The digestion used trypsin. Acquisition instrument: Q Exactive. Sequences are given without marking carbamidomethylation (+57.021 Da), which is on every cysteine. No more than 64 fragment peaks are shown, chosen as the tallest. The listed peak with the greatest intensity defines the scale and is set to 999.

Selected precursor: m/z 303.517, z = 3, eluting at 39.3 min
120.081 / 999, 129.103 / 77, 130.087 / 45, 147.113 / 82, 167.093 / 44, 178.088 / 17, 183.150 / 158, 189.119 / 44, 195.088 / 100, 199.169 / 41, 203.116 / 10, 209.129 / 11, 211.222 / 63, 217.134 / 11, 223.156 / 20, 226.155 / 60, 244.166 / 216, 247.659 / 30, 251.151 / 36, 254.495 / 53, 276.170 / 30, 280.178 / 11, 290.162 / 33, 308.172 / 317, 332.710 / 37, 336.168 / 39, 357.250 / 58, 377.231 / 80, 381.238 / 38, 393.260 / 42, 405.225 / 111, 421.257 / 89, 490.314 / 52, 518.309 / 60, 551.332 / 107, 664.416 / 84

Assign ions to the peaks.
y1 +K (147.113), y2 +P (244.166), y3 +L (357.250), y4^2 +H (247.659), y5 +G (551.332), y5^2 (276.170), y6 +L (664.416), y6^2 (332.710), y7^2 +P (381.238), y7^3 (254.495), y1-18 (129.103), y1-17 (130.087), y2-18 (226.155), a2 (217.134), int GH-28 (167.093), int GH (195.088), int HL-28 (223.156), int HL (251.151), int LGH (308.172), int PLGH (405.225), int LGHL (421.257), int PLGHL (518.309), immonium F (120.081)

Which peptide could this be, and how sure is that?
1) FPLGHLPK, probability 99%